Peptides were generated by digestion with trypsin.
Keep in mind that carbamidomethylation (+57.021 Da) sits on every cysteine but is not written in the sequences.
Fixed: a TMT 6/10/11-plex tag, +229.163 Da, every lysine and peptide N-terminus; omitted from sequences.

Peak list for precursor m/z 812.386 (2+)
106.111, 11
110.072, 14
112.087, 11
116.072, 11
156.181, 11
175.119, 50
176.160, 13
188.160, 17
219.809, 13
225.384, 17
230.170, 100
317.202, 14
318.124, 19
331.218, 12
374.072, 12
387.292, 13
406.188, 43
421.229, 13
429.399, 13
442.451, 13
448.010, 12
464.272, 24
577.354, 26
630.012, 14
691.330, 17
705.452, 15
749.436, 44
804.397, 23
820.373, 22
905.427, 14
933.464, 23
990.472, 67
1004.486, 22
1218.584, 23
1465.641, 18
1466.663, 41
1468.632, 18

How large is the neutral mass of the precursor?
Neutral mass = 2 × (m/z − 1.00728) = 1622.757 Da.

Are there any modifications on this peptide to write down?
Negative.

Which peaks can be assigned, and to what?
ion	m/z
y1	175.119
y3	406.188
y9	1004.486
b1	331.218
b4	691.330
b5	820.373
b6	933.464
b7	990.472
b9	1218.584
y2-17	318.124
imm R-17	112.087
tag ion	230.170

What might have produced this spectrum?
TCEAELGVEACR, 99%

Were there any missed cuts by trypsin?
No missed sites.